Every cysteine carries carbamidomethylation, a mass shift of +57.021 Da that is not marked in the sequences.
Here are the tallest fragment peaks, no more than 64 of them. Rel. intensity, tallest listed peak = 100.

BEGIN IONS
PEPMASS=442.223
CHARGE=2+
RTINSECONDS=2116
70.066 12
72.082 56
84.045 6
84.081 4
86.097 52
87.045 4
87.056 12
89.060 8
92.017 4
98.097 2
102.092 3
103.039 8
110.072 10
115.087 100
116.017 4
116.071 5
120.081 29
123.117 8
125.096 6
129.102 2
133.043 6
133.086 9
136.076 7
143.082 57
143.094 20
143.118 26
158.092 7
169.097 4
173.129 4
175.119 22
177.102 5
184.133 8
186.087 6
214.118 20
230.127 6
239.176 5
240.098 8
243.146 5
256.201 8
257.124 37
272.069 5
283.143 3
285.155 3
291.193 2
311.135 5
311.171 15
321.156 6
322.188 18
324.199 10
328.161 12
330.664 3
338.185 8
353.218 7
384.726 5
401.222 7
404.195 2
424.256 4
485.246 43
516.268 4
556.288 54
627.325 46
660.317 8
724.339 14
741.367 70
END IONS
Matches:
#1 (carb)-VNAAFYR | 80%
Precursor neutral mass: 882.431 Da
Annotation: 175.119 is y1 | 338.185 is y2 | 485.246 is y3 | 556.288 is y4 | 627.325 is y5 | 741.367 is y6 | 143.082 is b1 | 257.124 is b2 | 328.161 is b3 | 158.092 is y1-NH3 | 321.156 is y2-NH3 | 724.339 is y6-NH3 | 240.098 is b2-NH3 | 311.135 is b3-NH3 | 115.087 is a1 | 186.087 is internal NA | 404.195 is internal NAAF | 72.082 is Imm-V | 87.056 is Imm-N | 120.081 is Imm-F | 136.076 is Imm-Y

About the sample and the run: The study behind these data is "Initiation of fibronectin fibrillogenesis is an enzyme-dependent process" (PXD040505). The sample was obtained from Homo sapiens. Digest: trypsin. Fragmentation type: HCD.